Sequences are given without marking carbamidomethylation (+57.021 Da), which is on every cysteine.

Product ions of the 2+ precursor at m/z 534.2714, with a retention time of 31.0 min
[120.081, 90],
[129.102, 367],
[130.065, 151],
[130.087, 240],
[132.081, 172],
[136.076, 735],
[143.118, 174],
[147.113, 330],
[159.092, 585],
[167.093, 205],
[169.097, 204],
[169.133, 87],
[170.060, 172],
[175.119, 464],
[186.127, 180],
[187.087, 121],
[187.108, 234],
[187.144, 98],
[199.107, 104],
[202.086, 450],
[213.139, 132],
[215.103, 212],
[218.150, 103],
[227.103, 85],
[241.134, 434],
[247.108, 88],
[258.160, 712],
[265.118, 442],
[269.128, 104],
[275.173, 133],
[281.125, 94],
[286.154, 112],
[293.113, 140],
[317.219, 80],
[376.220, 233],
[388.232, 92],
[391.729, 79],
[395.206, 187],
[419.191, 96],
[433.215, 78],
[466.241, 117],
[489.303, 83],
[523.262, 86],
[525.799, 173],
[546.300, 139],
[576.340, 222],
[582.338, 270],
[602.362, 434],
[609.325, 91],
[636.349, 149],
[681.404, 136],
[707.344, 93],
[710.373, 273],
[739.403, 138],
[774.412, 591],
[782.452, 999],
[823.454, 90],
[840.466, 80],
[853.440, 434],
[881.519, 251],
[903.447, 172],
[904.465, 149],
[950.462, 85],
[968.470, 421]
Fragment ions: 147.113 y1, 218.150 y2, 275.173 y3, 376.220 y4, 489.303 y5, 576.340 y6, 739.403 y7, 853.440 y9, 968.470 y10, 215.103 b2, 129.102 y1-H2O, 130.087 y1-NH3, 950.462 y10-H2O, 187.108 a2, 136.076 imm Y
Match: VDGGYSLTGAK
Certainty: 0.99
Next best: none
Formula: C46H74N12O17
Theoretical neutral mass: 1066.5295 Da
Precursor error: -1.2 ppm
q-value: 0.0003

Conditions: Proteins were cut into peptides with trypsin. Spectra from Q Exactive Plus, fragmentation method HCD.